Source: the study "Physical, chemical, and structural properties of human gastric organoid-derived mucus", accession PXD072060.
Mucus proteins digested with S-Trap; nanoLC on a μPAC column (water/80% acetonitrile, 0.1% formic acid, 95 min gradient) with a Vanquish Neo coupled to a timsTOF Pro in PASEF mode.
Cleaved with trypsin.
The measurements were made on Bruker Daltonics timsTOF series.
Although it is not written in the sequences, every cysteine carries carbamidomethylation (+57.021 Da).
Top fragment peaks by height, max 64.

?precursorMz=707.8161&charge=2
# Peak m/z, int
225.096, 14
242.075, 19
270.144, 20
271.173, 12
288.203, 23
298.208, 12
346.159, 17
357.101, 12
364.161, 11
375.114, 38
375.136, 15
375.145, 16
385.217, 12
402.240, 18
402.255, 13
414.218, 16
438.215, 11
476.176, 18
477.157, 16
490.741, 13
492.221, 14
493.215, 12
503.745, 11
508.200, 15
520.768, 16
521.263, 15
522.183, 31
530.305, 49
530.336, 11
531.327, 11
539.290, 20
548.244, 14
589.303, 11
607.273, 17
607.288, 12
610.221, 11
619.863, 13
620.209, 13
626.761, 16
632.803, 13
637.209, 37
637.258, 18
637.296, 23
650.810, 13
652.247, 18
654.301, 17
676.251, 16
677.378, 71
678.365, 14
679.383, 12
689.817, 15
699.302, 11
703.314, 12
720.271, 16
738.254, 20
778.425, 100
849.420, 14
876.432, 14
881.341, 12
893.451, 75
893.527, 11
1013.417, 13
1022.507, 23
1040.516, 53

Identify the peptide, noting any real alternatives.
N(deam)SGDFDTFQNLR - confident, 99%

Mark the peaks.
mz,ion
288.203,y2
402.240,y3
530.305,y4
677.378,y5
778.425,y6
893.451,y7
1040.516,y8
520.768,y8++
375.114,b4
522.183,b5
637.209,b6
738.254,b7
271.173,y2-NH3
385.217,y3-NH3
876.432,y7-NH3
438.215,y7-H2O++
1022.507,y8-H2O
242.075,b3-H2O
357.101,b4-H2O
699.302,p-NH3++

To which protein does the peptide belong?
Mucin 5AC, oligomeric mucus/gel-forming (MUC5AC, A0A8W4FM62, Sus scrofa), residues 1749 to 1760 (other genes whose proteins hold it: 9).